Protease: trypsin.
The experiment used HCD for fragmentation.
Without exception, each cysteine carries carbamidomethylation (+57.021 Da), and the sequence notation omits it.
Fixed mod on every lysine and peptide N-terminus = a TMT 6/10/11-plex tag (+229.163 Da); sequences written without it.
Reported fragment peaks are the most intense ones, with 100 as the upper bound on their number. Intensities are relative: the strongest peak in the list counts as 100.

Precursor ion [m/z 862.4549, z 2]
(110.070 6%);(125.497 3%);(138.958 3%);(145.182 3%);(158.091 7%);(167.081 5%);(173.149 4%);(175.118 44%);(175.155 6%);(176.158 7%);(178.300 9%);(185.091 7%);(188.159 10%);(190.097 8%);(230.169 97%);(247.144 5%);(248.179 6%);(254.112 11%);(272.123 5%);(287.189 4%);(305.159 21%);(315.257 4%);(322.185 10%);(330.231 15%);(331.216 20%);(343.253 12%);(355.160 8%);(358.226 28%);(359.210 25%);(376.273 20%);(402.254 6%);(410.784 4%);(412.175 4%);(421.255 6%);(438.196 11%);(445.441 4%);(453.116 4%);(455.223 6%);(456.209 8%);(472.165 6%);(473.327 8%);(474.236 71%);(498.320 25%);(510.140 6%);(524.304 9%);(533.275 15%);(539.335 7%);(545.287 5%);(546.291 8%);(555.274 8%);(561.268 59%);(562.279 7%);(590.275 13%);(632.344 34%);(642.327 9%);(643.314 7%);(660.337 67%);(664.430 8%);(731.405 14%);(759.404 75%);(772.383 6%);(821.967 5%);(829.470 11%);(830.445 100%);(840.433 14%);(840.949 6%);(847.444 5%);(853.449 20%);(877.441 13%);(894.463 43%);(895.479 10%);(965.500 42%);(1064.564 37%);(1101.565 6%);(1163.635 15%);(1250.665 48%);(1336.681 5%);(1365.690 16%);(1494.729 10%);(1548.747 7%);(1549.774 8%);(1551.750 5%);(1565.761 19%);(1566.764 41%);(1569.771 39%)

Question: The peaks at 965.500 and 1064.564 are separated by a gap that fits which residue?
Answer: Gap 99.064: valine (V), residue mass 99.068.

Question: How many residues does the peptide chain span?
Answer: 14 residues in total.

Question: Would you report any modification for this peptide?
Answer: No, there is none to report.

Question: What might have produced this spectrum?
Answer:
* EDSVVAPSSTTVFR: near certain

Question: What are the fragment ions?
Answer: 158.091: y1-NH3+, 167.081: int(PS-H2O), 175.118: y1+, 185.091: int(PS), 230.169: cleaved tag, 247.144: int(VF), 254.112: int(PSS-H2O), 272.123: int(PSS), 305.159: y2-NH3+, 322.185: y2+, 331.216: a1+, 359.210: b1+, 421.255: y3+, 474.236: b2+, 533.275: a3+, 561.268: b3+, 632.344: a4+, 642.327: b4-H2O+, 660.337: b4+, 731.405: a5+, 759.404: b5+, 830.445: b6+, 853.449: precursor-H2O++, 877.441: y8-NH3+, 894.463: y8+, 965.500: y9+, 1064.564: y10+, 1101.565: b9+, 1163.635: y11+, 1250.665: y12+, 1365.690: y13+, 1549.774: b13+

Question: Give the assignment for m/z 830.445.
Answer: Ion: b6+. m/z: 830.445. Corresponds to the first 6 residues (EDSVVA), charge 1+.

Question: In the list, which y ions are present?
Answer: y1, y2, y3, y8, y9, y10, y11, y12 and y13.